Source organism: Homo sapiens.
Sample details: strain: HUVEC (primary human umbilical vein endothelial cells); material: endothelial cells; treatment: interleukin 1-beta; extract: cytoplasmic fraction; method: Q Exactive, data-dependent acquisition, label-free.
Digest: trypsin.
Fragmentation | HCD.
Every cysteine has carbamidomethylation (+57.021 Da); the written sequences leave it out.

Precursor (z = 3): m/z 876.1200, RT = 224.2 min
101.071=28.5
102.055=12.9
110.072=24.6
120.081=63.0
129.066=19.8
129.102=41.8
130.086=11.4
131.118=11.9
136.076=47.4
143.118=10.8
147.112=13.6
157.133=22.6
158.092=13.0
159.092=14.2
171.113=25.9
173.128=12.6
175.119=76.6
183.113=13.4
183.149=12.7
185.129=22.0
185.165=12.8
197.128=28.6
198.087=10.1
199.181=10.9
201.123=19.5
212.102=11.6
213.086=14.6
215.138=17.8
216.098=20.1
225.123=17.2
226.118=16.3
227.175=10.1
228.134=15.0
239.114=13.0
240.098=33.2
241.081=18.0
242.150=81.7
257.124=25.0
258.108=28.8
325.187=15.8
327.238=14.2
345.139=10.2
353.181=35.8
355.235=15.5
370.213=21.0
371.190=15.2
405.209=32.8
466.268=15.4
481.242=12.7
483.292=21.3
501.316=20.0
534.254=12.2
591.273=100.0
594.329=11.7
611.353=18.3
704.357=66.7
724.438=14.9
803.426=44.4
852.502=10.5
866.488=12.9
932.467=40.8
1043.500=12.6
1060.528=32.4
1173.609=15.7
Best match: LGALQQLQQQSQELQEVLGETER at M+1 (moderate, 80%) / something else (very weak, 20%)
Neutral mass: 2625.338 Da (M+1 peak)
Fragment ions:
| m/z | ion |
|---|---|
| 101.071 | Q immonium |
| 102.055 | E immonium |
| 129.066 | internal GA |
| 143.118 | a2 |
| 157.133 | internal AL-CO |
| 158.092 | y1-NH3 |
| 171.113 | b2 |
| 175.119 | y1 |
| 185.129 | internal AL |
| 198.087 | internal QS-H2O |
| 216.098 | internal QS |
| 240.098 | internal QE-H2O |
| 242.150 | b3 |
| 257.124 | internal QQ |
| 258.108 | internal QE |
| 327.238 | a4 |
| 345.139 | internal SQE |
| 353.181 | internal QEL-H2O |
| 355.235 | b4 |
| 371.190 | internal QEL |
| 405.209 | y3 |
| 466.268 | b5-NH3 |
| 483.292 | b5 |
| 534.254 | y4 |
| 591.273 | y5 |
| 594.329 | b6-NH3 |
| 611.353 | b6 |
| 704.357 | y6 |
| 724.438 | b7 |
| 803.426 | y7 |
| 932.467 | y8 |
| 1043.500 | y9-NH3 |
| 1060.528 | y9 |
| 1173.609 | y10 |